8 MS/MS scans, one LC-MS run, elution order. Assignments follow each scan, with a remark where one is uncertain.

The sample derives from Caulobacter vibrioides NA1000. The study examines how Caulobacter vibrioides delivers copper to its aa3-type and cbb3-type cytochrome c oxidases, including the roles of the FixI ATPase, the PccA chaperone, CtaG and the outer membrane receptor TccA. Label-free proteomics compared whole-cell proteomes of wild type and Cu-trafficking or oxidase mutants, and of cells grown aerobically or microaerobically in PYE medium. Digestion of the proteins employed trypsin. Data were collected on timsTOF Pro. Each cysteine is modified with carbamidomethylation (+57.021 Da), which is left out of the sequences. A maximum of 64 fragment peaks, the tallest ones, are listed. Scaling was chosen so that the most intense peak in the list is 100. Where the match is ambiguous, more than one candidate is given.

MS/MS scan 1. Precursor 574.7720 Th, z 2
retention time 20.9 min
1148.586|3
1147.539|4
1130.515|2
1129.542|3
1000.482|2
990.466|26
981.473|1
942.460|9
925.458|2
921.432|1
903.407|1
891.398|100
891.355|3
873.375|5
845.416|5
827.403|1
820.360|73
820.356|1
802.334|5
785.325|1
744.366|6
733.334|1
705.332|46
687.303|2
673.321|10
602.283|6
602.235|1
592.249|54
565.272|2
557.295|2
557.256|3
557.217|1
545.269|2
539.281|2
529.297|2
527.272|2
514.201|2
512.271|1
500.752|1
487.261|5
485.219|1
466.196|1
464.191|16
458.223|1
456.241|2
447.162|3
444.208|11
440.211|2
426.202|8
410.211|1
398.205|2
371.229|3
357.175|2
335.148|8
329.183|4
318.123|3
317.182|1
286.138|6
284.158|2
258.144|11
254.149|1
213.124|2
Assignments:
| m/z | ion |
|---|---|
| 335.148 | y2+ +CR |
| 464.191 | y3+ +E |
| 592.249 | y4+ +Q |
| 705.332 | y5+ +I |
| 820.360 | y6+ +D |
| 891.398 | y7+ +A |
| 990.466 | y8+ +V |
| 258.144 | b3+ +SAV |
| 329.183 | b4+ +A |
| 444.208 | b5+ +D |
| 557.295 | b6+ +I |
| 318.123 | y2-NH3+ |
| 447.162 | y3-NH3+ |
| 426.202 | b5-H2O+ |
| 539.281 | b6-H2O+ |
| 529.297 | a6+ |
| 286.138 | internal VAD |
| 357.175 | internal DIQ |
Peptide call: SAVADIQECR
Certainty: 0.99
Calculated mass: 1147.5292 Da
Organism: Caulobacter vibrioides

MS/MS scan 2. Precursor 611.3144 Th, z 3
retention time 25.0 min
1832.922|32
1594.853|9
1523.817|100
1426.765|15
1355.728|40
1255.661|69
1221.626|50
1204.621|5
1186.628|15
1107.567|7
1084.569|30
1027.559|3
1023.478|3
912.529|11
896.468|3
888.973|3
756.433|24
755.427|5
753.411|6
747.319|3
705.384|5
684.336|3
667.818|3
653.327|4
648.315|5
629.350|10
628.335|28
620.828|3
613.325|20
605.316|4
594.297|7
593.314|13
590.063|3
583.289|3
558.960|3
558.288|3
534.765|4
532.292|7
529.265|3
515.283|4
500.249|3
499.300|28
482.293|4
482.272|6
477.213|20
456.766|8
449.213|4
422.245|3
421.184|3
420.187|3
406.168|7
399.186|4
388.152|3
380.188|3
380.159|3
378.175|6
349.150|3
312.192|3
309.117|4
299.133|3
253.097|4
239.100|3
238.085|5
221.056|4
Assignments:
| m/z | ion |
|---|---|
| 1027.559 | b11+ |
| 1255.661 | b13+ +EV |
| 605.316 | precursor-H2O+++ |
Peptide call: NLSGVVAVTDAEVAEAMR
Certainty: 0.35
Alternatives: something else (0.65)

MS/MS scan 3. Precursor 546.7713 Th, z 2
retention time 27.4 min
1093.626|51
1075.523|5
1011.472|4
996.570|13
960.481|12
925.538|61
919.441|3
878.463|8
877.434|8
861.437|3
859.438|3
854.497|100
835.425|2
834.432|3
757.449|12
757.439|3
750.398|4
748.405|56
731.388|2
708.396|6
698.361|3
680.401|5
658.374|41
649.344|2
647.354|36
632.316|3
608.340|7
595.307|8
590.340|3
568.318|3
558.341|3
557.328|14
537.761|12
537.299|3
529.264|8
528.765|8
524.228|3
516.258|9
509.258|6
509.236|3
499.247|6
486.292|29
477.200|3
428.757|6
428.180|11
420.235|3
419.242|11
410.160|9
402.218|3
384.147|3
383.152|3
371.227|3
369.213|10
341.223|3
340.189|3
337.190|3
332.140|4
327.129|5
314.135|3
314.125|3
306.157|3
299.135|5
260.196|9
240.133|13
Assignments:
| m/z | ion |
|---|---|
| 306.157 | y2+ +MR |
| 419.242 | y3+ +L |
| 647.354 | y5+ +VE |
| 748.405 | y6+ +T |
| 877.434 | y7+ +E |
| 402.218 | y3-NH3+ |
| 731.388 | y6-NH3+ |
| 859.438 | y7-H2O+ |
| 960.481 | y8-H2O+ |
| 509.258 | y9-H2O++ |
| 327.129 | b4-H2O+ |
| 428.180 | b5-H2O+ |
| 537.761 | precursor-H2O++ |
Peptide call: GGTETVELMR
Certainty: 0.99
Calculated mass: 1091.5281 Da
Organism: Caulobacter vibrioides

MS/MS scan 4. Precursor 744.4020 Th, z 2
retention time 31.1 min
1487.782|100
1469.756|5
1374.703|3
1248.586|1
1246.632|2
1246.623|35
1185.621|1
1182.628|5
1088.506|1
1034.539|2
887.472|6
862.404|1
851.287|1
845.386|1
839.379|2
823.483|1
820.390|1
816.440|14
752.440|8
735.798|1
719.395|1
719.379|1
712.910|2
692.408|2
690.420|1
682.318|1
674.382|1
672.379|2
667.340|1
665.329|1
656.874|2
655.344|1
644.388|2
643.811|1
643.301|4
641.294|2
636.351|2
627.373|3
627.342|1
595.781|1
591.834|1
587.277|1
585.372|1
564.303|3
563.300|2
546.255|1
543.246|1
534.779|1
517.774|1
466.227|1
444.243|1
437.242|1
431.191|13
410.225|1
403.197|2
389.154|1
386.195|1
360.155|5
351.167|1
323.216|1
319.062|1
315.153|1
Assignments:
| m/z | ion |
|---|---|
| 563.300 | y5+ |
| 719.379 | y7+ +GV |
| 816.440 | y8+ +P |
| 887.472 | y9+ +A |
| 444.243 | y9++ |
| 1034.539 | y10+ +F |
| 517.774 | y10++ |
| 1246.623 | y12+ +PD |
| 1374.703 | y13+ +K |
| 672.379 | b6+ |
| 752.440 | y8-CH4SO+ |
| 1182.628 | y12-CH4SO+ |
| 437.242 | b4-NH3+ |
| 655.344 | b6-NH3+ |
| 360.155 | internal PDF |
| 403.197 | internal GVVM[Oxidation] |
| 431.191 | internal PDFA |
Peptide call: LKPDFAPGVVM[Oxidation]AAR
Certainty: 0.99
Calculated mass: 1486.7966 Da
Organism: Caulobacter vibrioides

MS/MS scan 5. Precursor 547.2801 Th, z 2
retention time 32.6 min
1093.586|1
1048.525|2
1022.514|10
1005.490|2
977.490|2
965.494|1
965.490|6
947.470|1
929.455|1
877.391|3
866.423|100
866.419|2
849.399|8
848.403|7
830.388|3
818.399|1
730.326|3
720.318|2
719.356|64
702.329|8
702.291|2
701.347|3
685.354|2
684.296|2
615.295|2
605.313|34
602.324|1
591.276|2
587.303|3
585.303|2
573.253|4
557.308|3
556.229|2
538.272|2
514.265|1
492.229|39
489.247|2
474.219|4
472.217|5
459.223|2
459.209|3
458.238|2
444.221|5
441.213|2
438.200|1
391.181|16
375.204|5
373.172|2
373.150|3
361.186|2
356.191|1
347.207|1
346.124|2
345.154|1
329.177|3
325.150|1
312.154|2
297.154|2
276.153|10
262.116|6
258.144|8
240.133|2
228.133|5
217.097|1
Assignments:
| m/z | ion |
|---|---|
| 276.153 | y2+ +EK |
| 391.181 | y3+ +D |
| 492.229 | y4+ +T |
| 605.313 | y5+ +L |
| 719.356 | y6+ +N |
| 866.423 | y7+ +F |
| 965.494 | y8+ +V |
| 1022.514 | y9+ +G |
| 228.133 | b3+ +AGV |
| 375.204 | b4+ +F |
| 489.247 | b5+ +N |
| 602.324 | b6+ +L |
| 818.399 | b8+ +TD |
| 258.144 | y2-H2O+ |
| 373.172 | y3-H2O+ |
| 474.219 | y4-H2O+ |
| 587.303 | y5-H2O+ |
| 701.347 | y6-H2O+ |
| 702.329 | y6-NH3+ |
| 848.403 | y7-H2O+ |
| 849.399 | y7-NH3+ |
| 947.470 | y8-H2O+ |
| 1005.490 | y9-NH3+ |
| 472.217 | b5-NH3+ |
| 585.303 | b6-NH3+ |
| 685.354 | b7-H2O+ |
| 347.207 | a4+ |
| 538.272 | precursor-H2O++ |
| 262.116 | internal FN |
| 346.124 | internal TDE |
| 361.186 | internal VFN |
| 459.209 | internal LTDE |
Peptide call: AGVFNLTDEK
Certainty: 0.99
Calculated mass: 1092.5451 Da
Organism: Caulobacter vibrioides

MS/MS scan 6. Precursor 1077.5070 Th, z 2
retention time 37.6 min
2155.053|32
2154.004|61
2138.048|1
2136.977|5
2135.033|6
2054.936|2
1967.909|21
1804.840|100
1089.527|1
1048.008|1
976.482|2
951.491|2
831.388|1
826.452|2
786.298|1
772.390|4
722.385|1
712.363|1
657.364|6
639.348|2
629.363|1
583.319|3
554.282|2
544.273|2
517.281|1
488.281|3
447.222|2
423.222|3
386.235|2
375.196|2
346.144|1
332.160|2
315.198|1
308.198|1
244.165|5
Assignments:
| m/z | ion |
|---|---|
| 244.165 | y2+ +PK |
| 315.198 | y3+ +A |
| 386.235 | y4+ +A |
| 712.363 | y6+ +YY |
| 976.482 | y8+ +TY |
| 1804.840 | y15+ |
| 1967.909 | y16+ +Y |
| 2054.936 | y17+ +S |
| 447.222 | b4+ |
| 544.273 | b5+ +P |
| 657.364 | b6+ +I |
| 772.390 | b7+ +D |
| 332.160 | b3-H2O+ |
| 639.348 | b6-H2O+ |
| 629.363 | a6+ |
| 2154.004 | precursor+ |
| 308.198 | internal PPI |
| 423.222 | internal PPID |
Peptide call: VSYPPIDYQDTYYYAAPK
Certainty: 0.99
Calculated mass: 2152.9993 Da
Organism: Caulobacter vibrioides

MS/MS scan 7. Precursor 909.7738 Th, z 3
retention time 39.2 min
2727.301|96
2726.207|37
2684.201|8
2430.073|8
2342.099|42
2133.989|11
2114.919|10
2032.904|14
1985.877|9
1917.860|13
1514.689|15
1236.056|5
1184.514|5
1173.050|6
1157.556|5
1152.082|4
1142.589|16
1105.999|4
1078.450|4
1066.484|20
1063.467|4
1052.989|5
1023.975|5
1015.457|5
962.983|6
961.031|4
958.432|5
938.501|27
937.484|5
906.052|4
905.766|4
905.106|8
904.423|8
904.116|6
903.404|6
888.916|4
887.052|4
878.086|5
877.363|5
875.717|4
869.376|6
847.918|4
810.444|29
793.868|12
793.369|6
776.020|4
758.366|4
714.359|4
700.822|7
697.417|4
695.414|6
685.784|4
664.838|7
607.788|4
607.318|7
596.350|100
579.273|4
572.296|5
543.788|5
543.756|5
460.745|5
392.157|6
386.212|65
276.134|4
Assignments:
| m/z | ion |
|---|---|
| 386.212 | y4+ |
| 596.350 | y6+ +PL |
| 695.414 | y7+ +V |
| 810.444 | y8+ +D |
| 938.501 | y9+ +Q |
| 1142.589 | y11+ +GF |
| 607.318 | y12++ +A |
| 962.983 | y19++ |
| 1015.457 | b9+ |
| 543.756 | b10++ +A |
| 1157.556 | b11+ +A |
| 579.273 | b11++ |
| 607.788 | b12++ +G |
| 700.822 | b13++ +W |
| 1514.689 | b14+ +N |
| 793.369 | b15++ +A |
| 1917.860 | b18+ +GFQ |
| 2032.904 | b19+ +D |
| 1066.484 | b20++ +V |
| 2342.099 | b22+ +PL |
| 460.745 | y9-H2O++ |
| 847.918 | y17-H2O++ |
| 2114.919 | b20-NH3+ |
| 1105.999 | b21-H2O++ |
| 2727.301 | precursor+ |
| 276.134 | internal FQ |
Peptide call: SPMYRPAPDAAGWNAGFQDVPLPGGR
Certainty: 0.99
Calculated mass: 2726.3024 Da
Organism: Caulobacter vibrioides

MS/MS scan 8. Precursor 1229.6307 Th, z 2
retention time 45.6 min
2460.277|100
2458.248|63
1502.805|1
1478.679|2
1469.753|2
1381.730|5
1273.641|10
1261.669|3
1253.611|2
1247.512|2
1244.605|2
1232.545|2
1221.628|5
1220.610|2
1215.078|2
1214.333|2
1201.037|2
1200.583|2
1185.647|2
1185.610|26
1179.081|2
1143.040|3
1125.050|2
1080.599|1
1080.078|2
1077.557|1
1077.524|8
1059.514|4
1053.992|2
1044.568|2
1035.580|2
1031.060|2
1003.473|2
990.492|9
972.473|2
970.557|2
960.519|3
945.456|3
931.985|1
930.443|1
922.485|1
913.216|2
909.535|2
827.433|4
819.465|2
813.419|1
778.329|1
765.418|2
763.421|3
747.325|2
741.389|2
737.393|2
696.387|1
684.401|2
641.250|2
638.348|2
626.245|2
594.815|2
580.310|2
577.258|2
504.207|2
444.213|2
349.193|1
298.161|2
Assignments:
| m/z | ion |
|---|---|
| 349.193 | y3+ +MAK |
| 763.421 | y7+ |
| 1185.610 | y11+ |
| 1381.730 | y13+ +PV |
| 827.433 | b9+ |
| 990.492 | b10+ +Y |
| 1077.524 | b11+ +S |
| 1273.641 | b13+ +PV |
| 638.348 | b6-H2O+ |
| 972.473 | b10-H2O+ |
| 1059.514 | b11-H2O+ |
| 1220.610 | precursor-H2O++ |
| 2458.248 | precursor+ |
| 444.213 | internal NLSE |
Peptide call: LVNLSEGGGYSPVPPPMPVFAMAK
Certainty: 0.90
Calculated mass: 2457.2436 Da
Organism: Caulobacter vibrioides